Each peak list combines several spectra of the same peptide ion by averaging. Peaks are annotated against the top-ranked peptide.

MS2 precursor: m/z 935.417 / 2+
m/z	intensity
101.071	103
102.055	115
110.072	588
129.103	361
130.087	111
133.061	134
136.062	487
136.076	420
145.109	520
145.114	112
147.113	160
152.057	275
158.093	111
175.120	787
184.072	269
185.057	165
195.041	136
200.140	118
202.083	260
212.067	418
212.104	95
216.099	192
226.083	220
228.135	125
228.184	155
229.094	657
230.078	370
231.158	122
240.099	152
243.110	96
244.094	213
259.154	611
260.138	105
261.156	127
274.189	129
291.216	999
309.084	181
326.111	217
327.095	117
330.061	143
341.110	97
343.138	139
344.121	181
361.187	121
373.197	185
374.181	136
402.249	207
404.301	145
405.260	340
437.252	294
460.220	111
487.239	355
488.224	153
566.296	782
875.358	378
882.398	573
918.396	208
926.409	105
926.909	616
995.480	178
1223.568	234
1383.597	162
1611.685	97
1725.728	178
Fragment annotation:
ion	m/z
E immonium	102.06
Y immonium	136.08
cleaved tag	145.11
y1-NH3	158.09
y1	175.12
a1	231.16
b1	259.15
y2	274.19
b2	373.20
y3	437.25
b3	487.24
y4	566.30
b6	875.36
y7	882.40
precursor-H2O++	926.41
precursor-NH3++	926.91
y8	995.48
y10	1223.57
y11	1383.60
y13	1611.69
Putative IDs:
  [iTRAQ4plex]-NNNC[Carbamidomethyl]NNISNDEYVR [0.99]
Matched intensity: 41%
Bonds covered: 10 of 13
Residues the ladder does not order: S8-D10

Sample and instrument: Source organism: Plasmodium falciparum. The peptide ions were fragmented by HCD.